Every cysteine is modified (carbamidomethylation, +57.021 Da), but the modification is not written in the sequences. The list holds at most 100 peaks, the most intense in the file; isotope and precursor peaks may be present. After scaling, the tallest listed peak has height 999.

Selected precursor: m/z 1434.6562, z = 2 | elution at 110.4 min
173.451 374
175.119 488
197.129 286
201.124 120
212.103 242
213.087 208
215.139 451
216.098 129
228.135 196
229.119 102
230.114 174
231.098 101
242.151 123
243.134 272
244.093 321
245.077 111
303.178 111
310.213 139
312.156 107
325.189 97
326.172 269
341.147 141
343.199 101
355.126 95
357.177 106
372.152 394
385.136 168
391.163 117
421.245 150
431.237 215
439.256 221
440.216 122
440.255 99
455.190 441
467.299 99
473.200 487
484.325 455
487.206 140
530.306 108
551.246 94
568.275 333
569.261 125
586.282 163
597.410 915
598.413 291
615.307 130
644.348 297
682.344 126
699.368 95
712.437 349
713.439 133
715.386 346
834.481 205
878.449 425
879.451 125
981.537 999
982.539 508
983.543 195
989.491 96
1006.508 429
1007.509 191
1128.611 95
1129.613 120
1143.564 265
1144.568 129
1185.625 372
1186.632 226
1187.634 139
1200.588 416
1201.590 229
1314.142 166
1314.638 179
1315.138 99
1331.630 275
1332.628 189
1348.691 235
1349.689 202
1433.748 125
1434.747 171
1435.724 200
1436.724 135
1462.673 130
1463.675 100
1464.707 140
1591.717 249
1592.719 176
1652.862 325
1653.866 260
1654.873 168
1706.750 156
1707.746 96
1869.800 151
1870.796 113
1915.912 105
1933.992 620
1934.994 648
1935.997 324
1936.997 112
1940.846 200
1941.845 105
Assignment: NEQTLLTQAYDEMMGHQYANVQQR
Estimated probability: 99%
Matched intensity: 38% | From protein: Outer membrane autotransporter barrel domain protein (HMPREF0397_0489, D5RBA4) | Residues: 3459-3482 | Residues whose order the peaks leave open: N1-E2, T7-Q8
Ions assigned: 175.119: y1 | 473.200: b4 | 455.190: b4-H2O | 1006.508: y8 | 878.449: y7 | 1200.588: y10 | 372.152: b3 | 715.386: y6 | 568.275: b5-H2O | 244.093: b2 | 644.348: y5 | 1331.630: y11 | 1143.564: y9 | 1591.717: y13 | 1201.590: y10 iso1 | 431.237: y3 | 1940.846: y16 | 1007.509: y8 iso1 | 1332.628: y11 iso1 | 1592.719: y13 iso1 | 586.282: b5 | 1706.750: y14 | 1869.800: y15 | 1462.673: y12 | 216.098: a2 | 1144.568: y9 iso1 | 682.344: b6-NH3 | 879.451: y7 iso1 | 569.261: b5-NH3 | 1870.796: y15 iso1 | 303.178: y2 | 530.306: y4 | 1941.845: y16 iso1 | 343.199: int. QTL | 1463.675: y12 iso1 | 325.189: int. QTL-H2O | 1707.746: y14 iso1 | 699.368: b6 | 355.126: b3-NH3

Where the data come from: The material is from Fusobacterium nucleatum subsp. nucleatum ATCC 23726. Sample conditions: strain: ATCC 23726; material: cells; genome: NZ_CP028109.1. Enzymatic digestion was performed using trypsin. Acquisition details: instrument Orbitrap Fusion, fragmentation HCD.